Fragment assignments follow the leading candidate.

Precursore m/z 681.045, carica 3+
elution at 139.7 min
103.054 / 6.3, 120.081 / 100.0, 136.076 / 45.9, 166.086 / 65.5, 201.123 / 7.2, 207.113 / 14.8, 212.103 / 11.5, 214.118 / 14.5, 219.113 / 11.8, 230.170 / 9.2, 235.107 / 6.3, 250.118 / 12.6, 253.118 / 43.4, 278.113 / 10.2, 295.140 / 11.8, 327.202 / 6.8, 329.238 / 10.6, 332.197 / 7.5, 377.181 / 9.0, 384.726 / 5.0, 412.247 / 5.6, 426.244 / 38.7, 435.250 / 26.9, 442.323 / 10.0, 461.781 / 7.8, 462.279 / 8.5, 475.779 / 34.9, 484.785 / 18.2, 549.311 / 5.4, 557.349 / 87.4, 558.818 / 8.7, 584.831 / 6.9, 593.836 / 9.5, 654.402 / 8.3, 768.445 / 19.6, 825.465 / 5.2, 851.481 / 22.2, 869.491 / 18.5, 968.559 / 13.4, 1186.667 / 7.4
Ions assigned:
- immonium F, 120.08
- b3+, 557.35
- y1+, 166.09
- immonium Y, 136.08
- y2+, 253.12
- b6-H2O+, 851.48
- b5+, 768.45
- b6+, 869.49
- internal-VN, 214.12
- b7+, 968.56
- internal-NY-CO, 250.12
- internal-FA, 219.11
- internal-PN, 212.10
- b1+, 329.24
- internal-NY, 278.11
- b2+, 442.32
- cleaved tag, 230.17
- internal-VNY, 377.18
- b4+, 654.40
- internal-FAL, 332.20
- b9+, 1186.67
- internal-TV, 201.12
- internal-LVN, 327.20
- y2-H2O+, 235.11
Sequences that fit: {"(tmt)-VLDPNTVFALVNYISF": "99%"}
Modified residues: a TMT 6/10/11-plex tag on the N-terminus; Molecular formula: C95[13C]4H150N19[15N]O26; Calculated monoisotopic mass: 2040.1135 Da; Matched intensity: 72%; From protein: Alpha-1-antiproteinase (SERPINA1, P34955); Protein positions: 197-212; Organism: Bos taurus; Measured neutral mass: 2040.113 Da; Peptide ends: one end was not made by the enzyme; Order not fixed by the main ion series: F8-A9, L10-I14

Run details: In terms of species, the sample is from Bos taurus. Experimental condition: material: serum. The peptides come from proteins digested with trypsin. Instrument used: Q Exactive.